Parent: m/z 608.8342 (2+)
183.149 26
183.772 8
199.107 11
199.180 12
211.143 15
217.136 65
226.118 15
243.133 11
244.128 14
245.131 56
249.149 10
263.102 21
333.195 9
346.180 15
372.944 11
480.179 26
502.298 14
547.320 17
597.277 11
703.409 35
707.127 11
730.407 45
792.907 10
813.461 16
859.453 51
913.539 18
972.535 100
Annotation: 217.136 = a2, 243.133 = int LE, 245.131 = b2, 502.298 = y4, 730.407 = y6, 859.453 = y7, 972.535 = y8
Peptide: MLLEDIDVLR, 0.90
Mods: none
Formula: C53H93N13O17S
Calculated mass: 1215.6533 Da
Backbone bonds with an ion: 4 of 9
Protein's organism: Chaetomium thermophilum
Residues whose order the peaks leave open: M1-L2, D5-I6, D7-R10

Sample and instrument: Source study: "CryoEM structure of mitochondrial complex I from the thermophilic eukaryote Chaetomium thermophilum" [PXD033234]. Sample origin: Thermochaetoides thermophila. Conditions of this sample: material: purified mitochondrial complex I. Digestion enzyme: trypsin. Spectra from Orbitrap Fusion Lumos, fragmentation method HCD.